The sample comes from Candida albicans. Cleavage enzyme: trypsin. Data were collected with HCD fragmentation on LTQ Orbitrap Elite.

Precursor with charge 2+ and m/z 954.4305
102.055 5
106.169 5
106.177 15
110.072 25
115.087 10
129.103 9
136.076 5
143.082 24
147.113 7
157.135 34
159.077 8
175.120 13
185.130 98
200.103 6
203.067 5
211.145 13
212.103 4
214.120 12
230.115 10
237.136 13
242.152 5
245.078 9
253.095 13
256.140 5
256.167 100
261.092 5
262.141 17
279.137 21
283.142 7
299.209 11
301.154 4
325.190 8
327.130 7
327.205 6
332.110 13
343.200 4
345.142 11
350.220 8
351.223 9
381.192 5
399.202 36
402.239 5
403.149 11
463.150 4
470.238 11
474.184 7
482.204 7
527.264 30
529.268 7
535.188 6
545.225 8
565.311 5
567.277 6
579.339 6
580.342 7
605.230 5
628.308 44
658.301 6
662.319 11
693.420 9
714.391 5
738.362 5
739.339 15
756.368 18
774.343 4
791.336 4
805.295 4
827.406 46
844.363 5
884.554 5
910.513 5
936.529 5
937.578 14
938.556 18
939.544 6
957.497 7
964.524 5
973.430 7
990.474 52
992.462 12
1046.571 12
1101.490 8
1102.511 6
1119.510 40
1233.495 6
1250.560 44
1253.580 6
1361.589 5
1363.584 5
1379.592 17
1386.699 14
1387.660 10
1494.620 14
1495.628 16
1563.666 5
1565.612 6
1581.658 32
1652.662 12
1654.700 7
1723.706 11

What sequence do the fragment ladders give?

The precursor, m/z 954.4305 with charge state 2+, has neutral mass 1906.846 Da.

y series (read from the C-terminus; start 19.018, water plus a proton):
y1 147.113: +128.095 = K
y2 262.141: +115.028 = D
y3 399.202: +137.061 = H
y4 470.238: +71.036 = A
y5 527.264: +57.026 = G
y6 628.308: +101.044 = T
y7 756.368: +128.060 = Q
y8 827.406: +71.038 = A
y9 990.474: +163.068 = Y
y10 1119.510: +129.036 = E
y11 1250.560: +131.050 = M
y12 1379.592: +129.032 = E
y13 1494.620: +115.028 = D
y14 1581.658: +87.038 = S
Subtract the last y ion from the whole peptide (MH+): 326.20 = a gap, not read here

Here is the b series, read from the N-terminus and starting from a proton (1.007):
b2 185.130: +184.123 = possibly A + L/I
b3 256.167: +71.037 = A
b4 327.205: +71.038 = A
b6 529.268: +202.063 = possibly A + M, or D + S
b7 658.301: +129.033 = E

So far the sequence reads <184.123>AASDEMEYAQTGAHDK, with masses in place of the unread parts.

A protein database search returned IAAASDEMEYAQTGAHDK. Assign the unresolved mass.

184.123 Da is IA, whose residues add up to 184.121.
The whole peptide comes to 1906.837 Da, against 1906.846 measured.

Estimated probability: 0.99
Marked peaks:
ion	m/z
y1	147.113
y2	262.141
y3	399.202
y4	470.238
y5	527.264
y6	628.308
y7	756.368
y8	827.406
y9	990.474
y10	1119.510
y11	1250.560
y12	1379.592
y13	1494.620
y14	1581.658
y14(2+)	791.336
y16	1723.706
b2	185.130
b3	256.167
b4	327.205
b6	529.268
b7	658.301
y1-18	129.103
y3-18	381.192
y7-18	738.362
y7-17	739.339
y9-17	973.430
y10-18	1101.490
y12-18	1361.589
y14-18	1563.666
b13-18	1363.584
a2	157.135
a4	299.209
int(AA-28)	115.087
int(AA)	143.082
int(AS)	159.077
int(AQ)	200.103
int(SD)	203.067
int(QT-18)	212.103
int(AAA)	214.120
int(QT)	230.115
int(DE)	245.078
int(HD)	253.095
int(EM)	261.092
int(AQT-18)	283.142
int(AQT)	301.154
int(SDE)	332.110
int(AASD)	345.142
int(ASDE)	403.149
int(SDEM)	463.150
imm E	102.055
imm H	110.072
imm Y	136.076
y13 iso1	1495.628